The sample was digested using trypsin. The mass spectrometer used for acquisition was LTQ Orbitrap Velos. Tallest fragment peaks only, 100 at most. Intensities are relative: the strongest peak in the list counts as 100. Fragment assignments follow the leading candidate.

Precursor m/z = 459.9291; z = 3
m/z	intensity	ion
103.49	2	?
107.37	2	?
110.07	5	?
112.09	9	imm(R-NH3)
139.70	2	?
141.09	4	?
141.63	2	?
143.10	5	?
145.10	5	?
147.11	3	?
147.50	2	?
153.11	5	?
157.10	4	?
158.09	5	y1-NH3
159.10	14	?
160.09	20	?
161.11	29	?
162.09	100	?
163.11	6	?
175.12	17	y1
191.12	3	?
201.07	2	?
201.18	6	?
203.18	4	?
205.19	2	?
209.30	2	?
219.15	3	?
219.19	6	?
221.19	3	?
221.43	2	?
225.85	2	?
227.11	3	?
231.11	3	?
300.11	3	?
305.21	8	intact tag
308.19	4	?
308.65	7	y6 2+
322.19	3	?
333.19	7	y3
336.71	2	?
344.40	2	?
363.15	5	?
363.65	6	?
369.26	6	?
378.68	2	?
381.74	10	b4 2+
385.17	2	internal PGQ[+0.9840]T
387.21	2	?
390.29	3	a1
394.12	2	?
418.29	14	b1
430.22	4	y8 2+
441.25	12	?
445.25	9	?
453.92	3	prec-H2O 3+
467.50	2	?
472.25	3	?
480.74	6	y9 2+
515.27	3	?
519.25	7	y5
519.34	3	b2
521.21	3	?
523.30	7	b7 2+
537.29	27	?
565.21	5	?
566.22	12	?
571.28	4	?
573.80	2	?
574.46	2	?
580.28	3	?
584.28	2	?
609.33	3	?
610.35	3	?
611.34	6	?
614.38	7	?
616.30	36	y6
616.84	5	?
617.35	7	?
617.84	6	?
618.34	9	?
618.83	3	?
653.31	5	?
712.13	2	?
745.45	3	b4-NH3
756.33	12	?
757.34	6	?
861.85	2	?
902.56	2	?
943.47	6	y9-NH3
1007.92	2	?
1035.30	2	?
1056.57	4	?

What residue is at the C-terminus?
The residue is arginine (R).

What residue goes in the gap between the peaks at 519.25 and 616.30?
The spacing comes out at 97.05. That corresponds to proline (P), residue mass 97.05.

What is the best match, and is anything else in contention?
[+304.2054]-ITSRPGQ[+0.9840]TGR (prob. 95%)